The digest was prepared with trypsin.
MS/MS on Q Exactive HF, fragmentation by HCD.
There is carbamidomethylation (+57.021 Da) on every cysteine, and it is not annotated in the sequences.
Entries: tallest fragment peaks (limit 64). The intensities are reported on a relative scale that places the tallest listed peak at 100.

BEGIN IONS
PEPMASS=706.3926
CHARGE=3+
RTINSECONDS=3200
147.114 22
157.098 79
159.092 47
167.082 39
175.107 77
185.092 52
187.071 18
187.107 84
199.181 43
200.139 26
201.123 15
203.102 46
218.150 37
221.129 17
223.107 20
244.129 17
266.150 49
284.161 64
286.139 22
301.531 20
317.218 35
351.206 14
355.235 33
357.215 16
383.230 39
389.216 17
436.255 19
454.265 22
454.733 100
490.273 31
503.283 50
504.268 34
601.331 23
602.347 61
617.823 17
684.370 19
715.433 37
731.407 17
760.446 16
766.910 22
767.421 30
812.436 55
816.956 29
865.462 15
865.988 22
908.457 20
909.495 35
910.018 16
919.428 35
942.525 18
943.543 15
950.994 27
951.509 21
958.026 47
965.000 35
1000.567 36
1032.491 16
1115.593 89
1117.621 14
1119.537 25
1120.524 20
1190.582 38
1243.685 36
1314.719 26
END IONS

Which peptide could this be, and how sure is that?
{"TTPSVVAFAKN[+0.9840]GEVLVGEVAK": "99%"}

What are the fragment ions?
  147.114 y1+
  218.150 y2+
  317.218 y3+
  503.283 y5+
  602.347 y6+
  715.433 y7+
  943.543 y9+
  1000.567 y10+
  1115.593 y11+
  1243.685 y12+
  1314.719 y13+
  731.407 y14++
  766.910 y15++
  865.988 y17++
  909.495 y18++
  958.026 y19++
  203.102 b2+
  200.139 y2-H2O+
  201.123 y2-NH3+
  185.092 b2-H2O+
  175.107 a2+
  266.150 int. PSV-H2O
  284.161 int. PSV
  286.139 int. TPS
  357.215 int. SVVA
  383.230 int. PSVV
  389.216 int. VAFA
  454.265 int. PSVVA
  601.331 int. PSVVAF

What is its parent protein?
Chaperone protein DnaK (dnaK, A0ABY6IB50), residues 35 to 55.

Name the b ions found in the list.
b2.